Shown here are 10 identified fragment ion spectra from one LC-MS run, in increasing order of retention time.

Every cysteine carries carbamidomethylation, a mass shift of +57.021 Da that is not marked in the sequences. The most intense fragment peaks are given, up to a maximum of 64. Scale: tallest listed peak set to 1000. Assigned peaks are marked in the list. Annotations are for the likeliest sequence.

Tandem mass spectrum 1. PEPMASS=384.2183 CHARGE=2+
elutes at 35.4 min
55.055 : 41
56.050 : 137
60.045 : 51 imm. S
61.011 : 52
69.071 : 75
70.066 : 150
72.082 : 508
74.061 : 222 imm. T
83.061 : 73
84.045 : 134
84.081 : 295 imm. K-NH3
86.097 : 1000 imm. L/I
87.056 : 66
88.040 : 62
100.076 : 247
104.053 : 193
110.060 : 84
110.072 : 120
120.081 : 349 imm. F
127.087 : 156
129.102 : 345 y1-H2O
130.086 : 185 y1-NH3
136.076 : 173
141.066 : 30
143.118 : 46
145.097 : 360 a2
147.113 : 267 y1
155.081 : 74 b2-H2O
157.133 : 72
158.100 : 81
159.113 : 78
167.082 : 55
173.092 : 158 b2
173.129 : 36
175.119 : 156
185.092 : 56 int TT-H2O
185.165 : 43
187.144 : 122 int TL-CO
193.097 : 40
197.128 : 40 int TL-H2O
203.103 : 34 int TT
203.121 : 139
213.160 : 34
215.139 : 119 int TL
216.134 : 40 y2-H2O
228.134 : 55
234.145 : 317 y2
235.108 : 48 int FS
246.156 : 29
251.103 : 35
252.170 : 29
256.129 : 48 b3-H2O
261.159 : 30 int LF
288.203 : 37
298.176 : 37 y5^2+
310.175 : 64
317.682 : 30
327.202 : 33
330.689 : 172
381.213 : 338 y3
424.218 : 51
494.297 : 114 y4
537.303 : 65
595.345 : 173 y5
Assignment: ATTLFSK [near certain]
Elemental formula: C35H58N8O11
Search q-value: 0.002

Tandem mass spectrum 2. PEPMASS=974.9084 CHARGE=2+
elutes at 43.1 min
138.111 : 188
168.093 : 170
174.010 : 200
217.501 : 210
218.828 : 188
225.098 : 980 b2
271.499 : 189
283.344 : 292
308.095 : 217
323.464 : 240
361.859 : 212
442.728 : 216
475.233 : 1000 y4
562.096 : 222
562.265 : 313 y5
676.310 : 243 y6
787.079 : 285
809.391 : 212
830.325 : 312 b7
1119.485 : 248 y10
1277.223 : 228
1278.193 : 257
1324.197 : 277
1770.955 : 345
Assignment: SHCCATLGEAWNSPCAK [very likely]
Elemental formula: C79H121N25O27S3
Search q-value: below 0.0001
Species: Dicentrarchus labrax

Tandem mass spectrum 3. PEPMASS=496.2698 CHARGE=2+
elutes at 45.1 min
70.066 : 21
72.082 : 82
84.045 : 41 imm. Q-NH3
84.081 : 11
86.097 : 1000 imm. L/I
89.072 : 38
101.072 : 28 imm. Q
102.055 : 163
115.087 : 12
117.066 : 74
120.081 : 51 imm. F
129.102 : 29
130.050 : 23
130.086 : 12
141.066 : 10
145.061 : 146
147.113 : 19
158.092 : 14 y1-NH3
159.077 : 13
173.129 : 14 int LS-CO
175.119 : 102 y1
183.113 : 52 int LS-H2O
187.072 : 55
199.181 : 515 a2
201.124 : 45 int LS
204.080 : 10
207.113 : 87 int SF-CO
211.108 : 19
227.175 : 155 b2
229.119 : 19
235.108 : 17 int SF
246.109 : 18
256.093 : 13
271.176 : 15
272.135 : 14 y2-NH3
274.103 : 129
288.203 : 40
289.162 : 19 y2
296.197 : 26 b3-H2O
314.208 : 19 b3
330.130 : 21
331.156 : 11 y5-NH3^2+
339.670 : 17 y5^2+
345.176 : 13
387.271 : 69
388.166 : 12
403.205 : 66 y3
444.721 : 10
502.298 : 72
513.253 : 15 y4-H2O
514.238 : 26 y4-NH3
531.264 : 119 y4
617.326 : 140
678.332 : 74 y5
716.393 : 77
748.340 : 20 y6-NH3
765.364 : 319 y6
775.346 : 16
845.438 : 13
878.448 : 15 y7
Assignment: LLSFQNNR [near certain]
Elemental formula: C43H70N14O13
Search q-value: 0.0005

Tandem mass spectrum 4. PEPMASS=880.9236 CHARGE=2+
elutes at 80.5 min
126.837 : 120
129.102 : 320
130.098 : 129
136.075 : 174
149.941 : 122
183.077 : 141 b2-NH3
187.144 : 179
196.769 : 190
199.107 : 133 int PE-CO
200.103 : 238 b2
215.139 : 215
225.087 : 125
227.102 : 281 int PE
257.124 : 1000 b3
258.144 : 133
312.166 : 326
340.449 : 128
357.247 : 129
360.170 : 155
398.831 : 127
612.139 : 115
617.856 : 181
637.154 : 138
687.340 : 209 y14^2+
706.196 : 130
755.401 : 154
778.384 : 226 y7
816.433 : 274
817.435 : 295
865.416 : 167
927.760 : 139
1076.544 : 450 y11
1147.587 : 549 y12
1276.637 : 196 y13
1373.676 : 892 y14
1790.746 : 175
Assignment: AQGMPEAGGALAEGFQAR [very likely]
Elemental formula: C74H117N23O25S
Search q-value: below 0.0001

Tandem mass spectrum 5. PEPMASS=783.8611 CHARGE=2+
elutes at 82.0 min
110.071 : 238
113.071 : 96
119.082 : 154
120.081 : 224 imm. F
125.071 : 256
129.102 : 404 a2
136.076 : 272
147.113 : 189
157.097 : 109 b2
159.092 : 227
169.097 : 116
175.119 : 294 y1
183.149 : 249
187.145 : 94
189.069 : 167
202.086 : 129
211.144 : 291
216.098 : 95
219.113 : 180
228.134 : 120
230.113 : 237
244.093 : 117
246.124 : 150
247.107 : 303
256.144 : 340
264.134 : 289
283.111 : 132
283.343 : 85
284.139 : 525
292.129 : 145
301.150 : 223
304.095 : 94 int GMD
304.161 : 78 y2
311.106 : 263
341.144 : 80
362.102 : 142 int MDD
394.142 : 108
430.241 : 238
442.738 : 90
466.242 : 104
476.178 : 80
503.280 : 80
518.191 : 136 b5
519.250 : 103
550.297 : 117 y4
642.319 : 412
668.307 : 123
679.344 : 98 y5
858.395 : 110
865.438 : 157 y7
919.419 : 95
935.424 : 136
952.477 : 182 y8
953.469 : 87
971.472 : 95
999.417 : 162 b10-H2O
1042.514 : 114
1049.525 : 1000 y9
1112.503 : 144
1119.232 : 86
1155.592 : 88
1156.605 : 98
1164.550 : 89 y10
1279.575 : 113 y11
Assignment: VGMDDPSSVEFVER [near certain]
Elemental formula: C66H103N17O25S
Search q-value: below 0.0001

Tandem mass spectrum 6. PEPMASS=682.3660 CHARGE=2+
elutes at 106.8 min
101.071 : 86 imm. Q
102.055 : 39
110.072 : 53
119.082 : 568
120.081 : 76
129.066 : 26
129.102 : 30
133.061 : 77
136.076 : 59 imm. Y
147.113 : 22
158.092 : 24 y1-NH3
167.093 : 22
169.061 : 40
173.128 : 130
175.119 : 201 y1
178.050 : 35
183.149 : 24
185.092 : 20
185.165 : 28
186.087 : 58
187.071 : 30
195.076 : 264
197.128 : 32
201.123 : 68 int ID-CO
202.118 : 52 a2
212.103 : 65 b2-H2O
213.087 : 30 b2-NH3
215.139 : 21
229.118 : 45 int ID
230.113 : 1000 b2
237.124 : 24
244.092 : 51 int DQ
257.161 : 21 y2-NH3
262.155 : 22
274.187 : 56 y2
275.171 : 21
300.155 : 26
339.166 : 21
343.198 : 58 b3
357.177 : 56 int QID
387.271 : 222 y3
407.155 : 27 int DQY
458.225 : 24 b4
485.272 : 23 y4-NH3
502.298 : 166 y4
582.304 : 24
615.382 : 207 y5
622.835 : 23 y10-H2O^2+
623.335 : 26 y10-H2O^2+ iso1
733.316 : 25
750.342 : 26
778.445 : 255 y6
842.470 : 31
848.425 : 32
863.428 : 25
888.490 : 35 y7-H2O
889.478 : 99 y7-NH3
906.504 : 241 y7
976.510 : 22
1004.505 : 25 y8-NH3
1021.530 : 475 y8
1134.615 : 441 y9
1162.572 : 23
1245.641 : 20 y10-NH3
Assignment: TQIDQYIDLVR [near certain]
Elemental formula: C60H98N16O20
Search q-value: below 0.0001
Species: Dicentrarchus labrax

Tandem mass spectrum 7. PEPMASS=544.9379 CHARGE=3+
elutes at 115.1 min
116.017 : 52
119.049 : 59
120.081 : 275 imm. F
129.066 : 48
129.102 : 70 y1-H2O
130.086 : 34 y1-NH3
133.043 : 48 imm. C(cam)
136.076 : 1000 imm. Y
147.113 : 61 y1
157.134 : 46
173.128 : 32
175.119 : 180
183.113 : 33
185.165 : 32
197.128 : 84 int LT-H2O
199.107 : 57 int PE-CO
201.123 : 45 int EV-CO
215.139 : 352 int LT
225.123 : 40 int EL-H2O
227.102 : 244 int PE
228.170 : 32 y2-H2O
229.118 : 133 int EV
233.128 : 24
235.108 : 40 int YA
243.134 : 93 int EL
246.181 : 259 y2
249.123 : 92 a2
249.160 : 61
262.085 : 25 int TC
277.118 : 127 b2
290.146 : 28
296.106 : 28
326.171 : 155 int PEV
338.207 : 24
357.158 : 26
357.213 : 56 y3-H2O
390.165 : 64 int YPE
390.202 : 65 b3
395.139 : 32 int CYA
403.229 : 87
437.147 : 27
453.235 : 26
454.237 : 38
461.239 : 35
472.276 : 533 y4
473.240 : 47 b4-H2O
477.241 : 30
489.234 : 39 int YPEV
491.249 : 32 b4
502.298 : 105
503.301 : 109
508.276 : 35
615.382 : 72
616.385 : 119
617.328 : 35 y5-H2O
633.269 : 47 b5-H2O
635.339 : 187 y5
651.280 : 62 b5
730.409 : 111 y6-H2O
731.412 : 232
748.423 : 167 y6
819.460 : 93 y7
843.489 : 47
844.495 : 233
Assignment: FELTCYALYPEVK [near certain]
Elemental formula: C77H113N15O22S
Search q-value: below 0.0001

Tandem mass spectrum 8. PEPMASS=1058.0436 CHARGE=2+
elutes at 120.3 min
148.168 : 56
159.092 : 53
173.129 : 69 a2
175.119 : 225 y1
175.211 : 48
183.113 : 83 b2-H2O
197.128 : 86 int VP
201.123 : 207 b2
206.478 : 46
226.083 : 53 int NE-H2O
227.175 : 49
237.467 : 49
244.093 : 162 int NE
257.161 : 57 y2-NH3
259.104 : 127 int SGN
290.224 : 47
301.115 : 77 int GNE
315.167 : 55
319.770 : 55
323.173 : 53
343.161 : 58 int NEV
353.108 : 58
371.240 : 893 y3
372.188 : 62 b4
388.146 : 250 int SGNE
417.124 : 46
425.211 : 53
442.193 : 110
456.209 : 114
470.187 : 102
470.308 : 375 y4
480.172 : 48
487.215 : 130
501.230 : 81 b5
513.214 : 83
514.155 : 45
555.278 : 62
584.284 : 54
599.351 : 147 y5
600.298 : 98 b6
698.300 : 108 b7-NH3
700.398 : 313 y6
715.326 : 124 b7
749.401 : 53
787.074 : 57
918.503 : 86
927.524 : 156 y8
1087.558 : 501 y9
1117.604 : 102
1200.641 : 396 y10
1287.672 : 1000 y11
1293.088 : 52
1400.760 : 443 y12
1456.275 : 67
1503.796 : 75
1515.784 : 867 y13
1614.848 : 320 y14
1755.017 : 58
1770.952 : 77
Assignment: ISGNEVDLSLCNLTEVPVR [near certain]
Elemental formula: C89H151N25O32S
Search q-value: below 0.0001
Species: Dicentrarchus labrax

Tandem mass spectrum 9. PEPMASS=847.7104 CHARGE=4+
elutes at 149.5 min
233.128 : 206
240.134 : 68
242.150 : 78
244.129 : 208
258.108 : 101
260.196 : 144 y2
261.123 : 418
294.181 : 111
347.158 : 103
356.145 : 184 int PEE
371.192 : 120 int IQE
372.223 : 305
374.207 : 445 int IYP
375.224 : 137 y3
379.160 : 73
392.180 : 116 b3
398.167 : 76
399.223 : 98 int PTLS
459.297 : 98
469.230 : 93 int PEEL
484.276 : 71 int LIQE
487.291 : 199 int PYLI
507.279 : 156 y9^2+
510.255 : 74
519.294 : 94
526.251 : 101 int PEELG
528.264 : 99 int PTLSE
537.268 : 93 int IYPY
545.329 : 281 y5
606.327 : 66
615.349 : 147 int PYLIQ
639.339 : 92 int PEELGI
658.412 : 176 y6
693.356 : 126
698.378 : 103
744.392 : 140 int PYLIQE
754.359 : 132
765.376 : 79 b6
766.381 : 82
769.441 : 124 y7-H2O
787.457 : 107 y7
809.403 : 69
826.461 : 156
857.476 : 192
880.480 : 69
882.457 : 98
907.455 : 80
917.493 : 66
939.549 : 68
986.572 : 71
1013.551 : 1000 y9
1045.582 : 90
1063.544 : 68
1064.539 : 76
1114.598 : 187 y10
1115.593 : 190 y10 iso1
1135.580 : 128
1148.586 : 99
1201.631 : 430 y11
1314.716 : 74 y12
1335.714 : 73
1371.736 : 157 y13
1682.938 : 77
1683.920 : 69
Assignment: DIYPYLIQELKPTLSELGISTPEELGIDKL [very likely]
Elemental formula: C156H251N33O50
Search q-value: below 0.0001
Species: Dicentrarchus labrax

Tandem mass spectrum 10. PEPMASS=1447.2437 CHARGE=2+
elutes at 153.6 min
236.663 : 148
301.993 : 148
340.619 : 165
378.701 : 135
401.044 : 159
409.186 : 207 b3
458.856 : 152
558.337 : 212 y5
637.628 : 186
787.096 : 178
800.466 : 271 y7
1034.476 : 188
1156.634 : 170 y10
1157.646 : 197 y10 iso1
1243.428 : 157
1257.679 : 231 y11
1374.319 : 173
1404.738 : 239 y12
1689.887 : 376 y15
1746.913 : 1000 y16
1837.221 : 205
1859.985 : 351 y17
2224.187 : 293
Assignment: FFNYVSYLIGGEVFTLQDIENGVLR [very likely]
Elemental formula: C136H201N31O39
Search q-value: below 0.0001
Species: Dicentrarchus labrax

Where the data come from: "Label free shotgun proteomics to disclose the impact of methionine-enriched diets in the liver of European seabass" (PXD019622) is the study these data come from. organism=Dicentrarchus labrax. The sample: material: liver; time: 85 days of feeding. Digestion enzyme: trypsin. Note that the instrument was Q Exactive.